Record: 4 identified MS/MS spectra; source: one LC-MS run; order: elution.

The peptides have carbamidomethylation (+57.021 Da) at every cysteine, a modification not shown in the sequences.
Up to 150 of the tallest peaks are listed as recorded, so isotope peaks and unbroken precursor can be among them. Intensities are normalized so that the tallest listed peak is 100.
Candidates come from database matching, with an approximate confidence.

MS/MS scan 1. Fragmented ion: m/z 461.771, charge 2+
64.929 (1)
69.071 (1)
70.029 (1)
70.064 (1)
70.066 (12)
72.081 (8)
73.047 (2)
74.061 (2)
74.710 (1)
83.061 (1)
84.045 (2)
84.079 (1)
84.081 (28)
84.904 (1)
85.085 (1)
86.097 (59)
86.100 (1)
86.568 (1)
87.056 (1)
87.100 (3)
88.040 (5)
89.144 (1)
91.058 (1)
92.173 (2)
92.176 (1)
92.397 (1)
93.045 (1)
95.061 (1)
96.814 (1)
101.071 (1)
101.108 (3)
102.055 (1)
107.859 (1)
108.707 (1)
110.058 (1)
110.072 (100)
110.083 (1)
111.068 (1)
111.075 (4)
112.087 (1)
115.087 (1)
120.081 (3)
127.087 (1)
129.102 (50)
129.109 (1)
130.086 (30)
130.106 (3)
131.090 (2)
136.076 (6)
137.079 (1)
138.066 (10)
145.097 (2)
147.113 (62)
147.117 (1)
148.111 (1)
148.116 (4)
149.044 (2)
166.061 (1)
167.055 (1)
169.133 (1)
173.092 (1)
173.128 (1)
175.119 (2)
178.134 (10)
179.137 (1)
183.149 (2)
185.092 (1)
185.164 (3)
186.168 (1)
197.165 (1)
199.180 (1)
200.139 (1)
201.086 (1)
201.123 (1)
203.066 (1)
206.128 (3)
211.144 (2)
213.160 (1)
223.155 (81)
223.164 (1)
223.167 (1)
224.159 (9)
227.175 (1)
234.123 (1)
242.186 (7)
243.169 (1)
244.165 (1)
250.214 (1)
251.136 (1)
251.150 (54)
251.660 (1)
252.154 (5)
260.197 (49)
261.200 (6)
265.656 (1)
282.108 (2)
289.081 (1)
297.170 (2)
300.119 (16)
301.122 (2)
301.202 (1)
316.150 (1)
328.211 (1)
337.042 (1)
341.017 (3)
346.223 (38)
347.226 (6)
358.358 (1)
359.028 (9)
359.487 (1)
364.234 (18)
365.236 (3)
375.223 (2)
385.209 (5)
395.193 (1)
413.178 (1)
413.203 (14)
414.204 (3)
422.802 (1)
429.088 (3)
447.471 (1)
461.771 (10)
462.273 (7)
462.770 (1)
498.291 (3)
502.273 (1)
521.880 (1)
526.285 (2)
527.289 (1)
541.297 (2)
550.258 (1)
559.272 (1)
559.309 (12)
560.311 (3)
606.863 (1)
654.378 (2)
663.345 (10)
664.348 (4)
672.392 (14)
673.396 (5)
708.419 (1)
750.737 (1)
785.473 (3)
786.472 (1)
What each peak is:
70.07 → imm P
84.08 → imm K-NH3
85.09 → imm K-NH3+i
86.10 → imm L/I
88.04 → imm D
101.11 → imm K
110.07 → imm H
111.08 → imm H+i
129.10 → y1-H2O
130.09 → y1-NH3
130.11 → y1-H2O+i
131.09 → y1-NH3+i
147.11 → y1
148.12 → y1+i
183.15 → int(LP-CO)
185.09 → int(PS)
199.18 → int(IL-CO)
203.07 → int(SD)
211.14 → int(LP)
223.16 → a2
224.16 → a2+i
227.18 → int(IL)
242.19 → y2-H2O
243.17 → y2-NH3
251.15 → b2
252.15 → b2+i
260.20 → y2
261.20 → y2+i
265.66 → b5-H2O^2
282.11 → int(PSD-H2O)
300.12 → int(PSD)
301.12 → int(PSD)+i
316.15 → int(SDI)
346.22 → b3-H2O
347.23 → b3-H2O+i
364.23 → b3
365.24 → b3+i
375.22 → y3
413.20 → int(LPSD)
414.20 → int(LPSD)+i
461.77 → parent^2
462.27 → parent^2+i
541.30 → y5-H2O
559.31 → y5
560.31 → y5+i
654.38 → y6-H2O
663.35 → b6
664.35 → b6+i
672.39 → y6
673.40 → y6+i
785.47 → y7
786.47 → y7+i
Interpretation: HILPSDIK
How sure: secure
Could also be: -

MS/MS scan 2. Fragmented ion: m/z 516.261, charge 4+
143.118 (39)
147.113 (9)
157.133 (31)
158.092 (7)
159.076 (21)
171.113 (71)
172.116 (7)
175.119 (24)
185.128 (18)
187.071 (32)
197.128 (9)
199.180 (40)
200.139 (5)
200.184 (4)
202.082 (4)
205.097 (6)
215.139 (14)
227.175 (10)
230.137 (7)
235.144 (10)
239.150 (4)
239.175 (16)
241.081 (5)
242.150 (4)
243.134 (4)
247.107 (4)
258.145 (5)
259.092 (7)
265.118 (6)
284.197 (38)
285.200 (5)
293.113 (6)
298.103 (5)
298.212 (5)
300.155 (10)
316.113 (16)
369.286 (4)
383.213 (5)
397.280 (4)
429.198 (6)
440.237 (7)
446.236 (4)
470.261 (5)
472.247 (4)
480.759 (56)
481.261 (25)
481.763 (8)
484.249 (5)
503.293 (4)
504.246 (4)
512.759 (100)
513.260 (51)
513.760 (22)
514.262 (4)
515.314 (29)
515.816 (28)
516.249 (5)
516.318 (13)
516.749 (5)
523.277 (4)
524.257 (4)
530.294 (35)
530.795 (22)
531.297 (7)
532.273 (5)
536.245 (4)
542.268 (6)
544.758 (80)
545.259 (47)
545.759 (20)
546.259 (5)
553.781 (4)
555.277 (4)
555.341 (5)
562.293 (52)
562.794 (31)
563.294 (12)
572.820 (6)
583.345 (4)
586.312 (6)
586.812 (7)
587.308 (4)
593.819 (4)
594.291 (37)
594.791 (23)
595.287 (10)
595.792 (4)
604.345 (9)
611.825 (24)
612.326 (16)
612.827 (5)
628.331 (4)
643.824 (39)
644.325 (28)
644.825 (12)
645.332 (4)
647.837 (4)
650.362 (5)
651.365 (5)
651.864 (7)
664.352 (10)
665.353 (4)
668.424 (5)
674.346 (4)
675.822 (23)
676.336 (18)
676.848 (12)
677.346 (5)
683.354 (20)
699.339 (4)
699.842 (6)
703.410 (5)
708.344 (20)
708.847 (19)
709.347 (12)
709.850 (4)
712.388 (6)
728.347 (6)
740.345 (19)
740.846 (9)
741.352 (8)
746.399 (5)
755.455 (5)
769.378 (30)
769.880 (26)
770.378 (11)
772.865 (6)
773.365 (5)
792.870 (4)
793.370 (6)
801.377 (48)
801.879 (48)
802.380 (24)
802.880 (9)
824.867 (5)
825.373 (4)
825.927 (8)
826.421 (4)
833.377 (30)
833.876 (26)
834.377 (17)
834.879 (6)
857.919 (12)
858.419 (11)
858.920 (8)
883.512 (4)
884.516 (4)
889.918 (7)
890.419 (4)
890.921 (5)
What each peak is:
143.12 → a2
158.09 → y1-NH3
171.11 → b2
172.12 → b2+i
175.12 → y1
284.20 → b3
285.20 → b3+i
298.10 → int(GEE-H2O)
298.21 → int(ALL)
300.16 → int(LGE)
316.11 → int(GEE)
369.29 → a4
383.21 → y3
397.28 → b4
429.20 → int(LGEE)
512.76 → y9-CH4SO^2
513.26 → y9-CH4SO^2+i
513.76 → y9-CH4SO^2+2i
514.26 → y9-CH4SO^2+3i
536.25 → y9-NH3^2
544.76 → y9^2
545.26 → y9^2+i
545.76 → y9^2+2i
546.26 → y9^2+3i
562.29 → y10-CH4SO^2
562.79 → y10-CH4SO^2+i
563.29 → y10-CH4SO^2+2i
583.35 → b6
594.29 → y10^2
594.79 → y10^2+i
595.29 → y10^2+2i
595.79 → y10^2+3i
643.82 → y11-CH4SO^2
644.33 → y11-CH4SO^2+i
644.83 → y11-CH4SO^2+2i
645.33 → y11-CH4SO^2+3i
664.35 → y6-CH4SO
665.35 → y6-CH4SO+i
675.82 → y11^2
708.34 → y12-CH4SO^2
708.85 → y12-CH4SO^2+i
709.35 → y12-CH4SO^2+2i
709.85 → y12-CH4SO^2+3i
712.39 → b7
728.35 → y6
740.35 → y12^2
740.85 → y12^2+i
741.35 → y12^2+2i
801.38 → y14-CH4SO^2
801.88 → y14-CH4SO^2+i
802.38 → y14-CH4SO^2+2i
802.88 → y14-CH4SO^2+3i
824.87 → y14-NH3^2
825.37 → y14-NH3^2+i
833.38 → y14^2
833.88 → y14^2+i
834.38 → y14^2+2i
834.88 → y14^2+3i
857.92 → y15-CH4SO^2
858.42 → y15-CH4SO^2+i
858.92 → y15-CH4SO^2+2i
889.92 → y15^2
890.42 → y15^2+i
890.92 → y15^2+2i
Interpretation: VALLGEEYVGM[Oxidation]RPTM[Oxidation]HAR
How sure: secure
Could also be: -

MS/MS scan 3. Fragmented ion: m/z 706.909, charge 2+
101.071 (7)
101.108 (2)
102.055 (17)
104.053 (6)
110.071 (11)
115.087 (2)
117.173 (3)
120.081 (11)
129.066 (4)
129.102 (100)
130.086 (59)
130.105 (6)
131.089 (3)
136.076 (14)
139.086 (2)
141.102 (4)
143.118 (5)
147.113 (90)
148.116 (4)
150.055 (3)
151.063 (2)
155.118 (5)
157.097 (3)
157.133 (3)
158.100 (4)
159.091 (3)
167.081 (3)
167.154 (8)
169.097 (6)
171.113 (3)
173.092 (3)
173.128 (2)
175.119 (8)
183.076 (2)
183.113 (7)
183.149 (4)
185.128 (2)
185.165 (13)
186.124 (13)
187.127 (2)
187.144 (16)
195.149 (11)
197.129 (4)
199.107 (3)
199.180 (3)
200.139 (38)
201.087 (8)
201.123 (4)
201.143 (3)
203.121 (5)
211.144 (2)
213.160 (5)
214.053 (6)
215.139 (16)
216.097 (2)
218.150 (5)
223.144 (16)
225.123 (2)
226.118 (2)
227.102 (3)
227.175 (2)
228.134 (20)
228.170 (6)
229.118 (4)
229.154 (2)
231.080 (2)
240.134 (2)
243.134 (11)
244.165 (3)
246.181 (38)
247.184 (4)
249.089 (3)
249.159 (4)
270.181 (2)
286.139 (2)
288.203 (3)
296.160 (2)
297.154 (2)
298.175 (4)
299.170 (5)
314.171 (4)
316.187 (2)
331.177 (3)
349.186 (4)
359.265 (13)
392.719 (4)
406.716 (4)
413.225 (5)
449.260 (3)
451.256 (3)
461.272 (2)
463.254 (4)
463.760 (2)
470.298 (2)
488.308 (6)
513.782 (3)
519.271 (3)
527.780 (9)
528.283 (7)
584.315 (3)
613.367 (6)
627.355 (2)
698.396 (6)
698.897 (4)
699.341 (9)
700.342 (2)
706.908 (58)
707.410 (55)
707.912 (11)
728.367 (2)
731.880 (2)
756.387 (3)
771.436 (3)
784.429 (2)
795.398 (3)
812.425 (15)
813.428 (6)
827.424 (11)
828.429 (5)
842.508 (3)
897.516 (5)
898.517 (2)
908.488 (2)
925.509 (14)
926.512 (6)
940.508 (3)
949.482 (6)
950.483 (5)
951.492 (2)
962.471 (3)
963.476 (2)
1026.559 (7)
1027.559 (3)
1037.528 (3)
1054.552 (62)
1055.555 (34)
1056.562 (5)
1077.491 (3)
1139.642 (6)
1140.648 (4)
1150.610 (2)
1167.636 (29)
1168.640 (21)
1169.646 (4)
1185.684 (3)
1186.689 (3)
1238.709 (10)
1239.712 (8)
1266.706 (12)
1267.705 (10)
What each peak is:
101.11 → imm K
102.06 → imm E
129.10 → y1-H2O
130.09 → y1-NH3
130.11 → y1-H2O+i
131.09 → y1-NH3+i
147.11 → y1
148.12 → y1+i
157.13 → int(LA-CO)
173.09 → int(AE-CO)
183.08 → int(AE-H2O)
185.13 → int(LA)
185.17 → int(LV-CO)
199.18 → int(LI-CO)
200.14 → a2
201.09 → int(AE)
201.12 → int(DL-CO)
201.14 → a2+i
213.16 → int(LV)
215.14 → int(IE-CO)
225.12 → int(IE-H2O)
227.18 → int(LI)
228.13 → b2
228.17 → y2-H2O
229.12 → int(DL)
229.15 → y2-NH3
243.13 → int(IE)
246.18 → y2
247.18 → y2+i
296.16 → int(LAE-H2O)
299.17 → b3
314.17 → int(LAE)
359.27 → y3
406.72 → b7^2
463.25 → b8^2
463.76 → b8^2+i
470.30 → y4-H2O
488.31 → y4
519.27 → b9-NH3^2
527.78 → b9^2
528.28 → b9^2+i
584.32 → b5
698.40 → parent-NH3^2
698.90 → parent-NH3^2+i
699.34 → b6
700.34 → b6+i
706.91 → parent^2
707.41 → parent^2+i
707.91 → parent^2+2i
784.43 → a7
795.40 → b7-NH3
812.43 → b7
813.43 → b7+i
897.52 → a8
898.52 → a8+i
908.49 → b8-NH3
925.51 → b8
926.51 → b8+i
1026.56 → a9
1027.56 → a9+i
1037.53 → b9-NH3
1054.55 → b9
1055.56 → b9+i
1056.56 → b9+2i
1139.64 → a10
1140.65 → a10+i
1150.61 → b10-NH3
1167.64 → b10
1168.64 → b10+i
1169.65 → b10+2i
1185.68 → y10
1186.69 → y10+i
1238.71 → a11
1239.71 → a11+i
1266.71 → b11
1267.71 → b11+i
Interpretation: NLAERDLIELVK
How sure: secure
Could also be: -

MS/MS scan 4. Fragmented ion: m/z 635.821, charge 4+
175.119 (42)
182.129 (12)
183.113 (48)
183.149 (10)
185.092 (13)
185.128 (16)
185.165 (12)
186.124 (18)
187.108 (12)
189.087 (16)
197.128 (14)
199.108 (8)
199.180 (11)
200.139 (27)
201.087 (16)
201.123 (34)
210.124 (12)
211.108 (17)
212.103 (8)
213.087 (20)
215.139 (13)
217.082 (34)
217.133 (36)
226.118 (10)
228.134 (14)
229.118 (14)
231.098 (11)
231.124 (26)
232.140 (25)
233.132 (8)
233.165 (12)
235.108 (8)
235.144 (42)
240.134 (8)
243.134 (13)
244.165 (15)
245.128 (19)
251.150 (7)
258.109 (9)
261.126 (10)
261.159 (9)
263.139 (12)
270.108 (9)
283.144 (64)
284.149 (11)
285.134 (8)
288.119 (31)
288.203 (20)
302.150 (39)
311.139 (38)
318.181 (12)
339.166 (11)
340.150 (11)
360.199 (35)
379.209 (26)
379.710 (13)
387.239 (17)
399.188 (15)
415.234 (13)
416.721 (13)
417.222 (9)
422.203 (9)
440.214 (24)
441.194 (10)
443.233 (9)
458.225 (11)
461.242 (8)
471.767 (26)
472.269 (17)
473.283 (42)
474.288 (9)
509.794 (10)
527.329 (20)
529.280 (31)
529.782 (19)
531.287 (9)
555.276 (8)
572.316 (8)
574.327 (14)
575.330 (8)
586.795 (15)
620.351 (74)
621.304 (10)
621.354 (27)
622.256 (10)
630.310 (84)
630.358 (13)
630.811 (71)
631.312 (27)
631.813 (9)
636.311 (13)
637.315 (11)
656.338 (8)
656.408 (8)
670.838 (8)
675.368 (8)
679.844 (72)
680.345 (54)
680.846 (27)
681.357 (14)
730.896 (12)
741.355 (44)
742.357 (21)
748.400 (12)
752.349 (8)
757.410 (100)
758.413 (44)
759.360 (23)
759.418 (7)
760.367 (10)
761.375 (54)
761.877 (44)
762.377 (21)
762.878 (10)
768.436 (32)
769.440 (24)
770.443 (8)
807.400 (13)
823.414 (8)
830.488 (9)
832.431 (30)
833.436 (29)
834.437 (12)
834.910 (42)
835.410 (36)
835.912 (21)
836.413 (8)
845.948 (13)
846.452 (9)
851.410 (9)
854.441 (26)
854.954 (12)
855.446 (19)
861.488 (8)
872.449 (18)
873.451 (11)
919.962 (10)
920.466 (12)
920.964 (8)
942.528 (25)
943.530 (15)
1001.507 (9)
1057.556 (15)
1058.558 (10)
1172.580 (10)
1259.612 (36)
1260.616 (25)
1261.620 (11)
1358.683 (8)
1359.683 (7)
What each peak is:
175.12 → y1
186.12 → int(GK)
187.11 → int(VS)
199.11 → int(TP)
200.14 → a2
201.12 → int(VE-CO)
210.12 → b2-H2O
211.11 → b2-NH3
213.09 → int(ET-H2O)
217.13 → int(PF-CO)
228.13 → b2
229.12 → int(VE)
231.10 → int(ET)
232.14 → y2
233.17 → int(IF-CO)
235.14 → int(YV-CO)
245.13 → int(PF)
261.16 → int(IF)
263.14 → int(YV)
283.14 → int(FY-CO)
284.15 → int(FY-CO)+i
285.13 → int(HF)
302.15 → int(PFG)
311.14 → int(FY)
318.18 → int(FGI)
339.17 → b3-H2O
340.15 → b3-NH3
360.20 → y3
379.21 → y6^2
379.71 → y6^2+i
415.23 → int(PFGI)
440.21 → b4-H2O
441.19 → b4-NH3
458.23 → b4
471.77 → y8^2
472.27 → y8^2+i
473.28 → y4
474.29 → y4+i
529.28 → y9^2
529.78 → y9^2+i
555.28 → b5
586.80 → y10^2
620.35 → y5
621.30 → y11-H2O^2
621.35 → y5+i
630.31 → y11^2
630.81 → y11^2+i
631.31 → y11^2+2i
631.81 → y11^2+3i
670.84 → y12-H2O^2
679.84 → y12^2
680.35 → y12^2+i
680.85 → y12^2+2i
741.36 → b7-H2O
742.36 → b7-H2O+i
757.41 → y6
758.41 → y6+i
759.36 → b7
759.42 → y6+2i
760.37 → b7+i
761.38 → y13^2
761.88 → y13^2+i
762.38 → y13^2+2i
762.88 → y13^2+3i
834.91 → y14^2
835.41 → y14^2+i
835.91 → y14^2+2i
836.41 → y14^2+3i
854.44 → b8-H2O
855.45 → b8-H2O+i
872.45 → b8
873.45 → b8+i
919.96 → y16^2
920.47 → y16^2+i
920.96 → y16^2+2i
942.53 → y8
943.53 → y8+i
1001.51 → b9-H2O
1057.56 → y9
1058.56 → y9+i
1172.58 → y10
1259.61 → y11
1260.62 → y11+i
1261.62 → y11+2i
1358.68 → y12
1359.68 → y12+i
Interpretation: QVETPFGIFYVSDDGKHFIQGR
How sure: secure
Could also be: -
Further peaks fit a co-eluting peptide: M[Oxidation]LSLIPTAEVPVTNM[Oxidation]VR (3+, m/z 635.01): b2 261.13, b4 461.24, b5 574.33, y5 636.31, y7 832.43

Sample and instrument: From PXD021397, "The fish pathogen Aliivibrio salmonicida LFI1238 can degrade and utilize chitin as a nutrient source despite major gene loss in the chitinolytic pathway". Sample species: Aliivibrio salmonicida LFI1238. Proteins were cut into peptides with trypsin. Spectra from Q Exactive, fragmentation method HCD.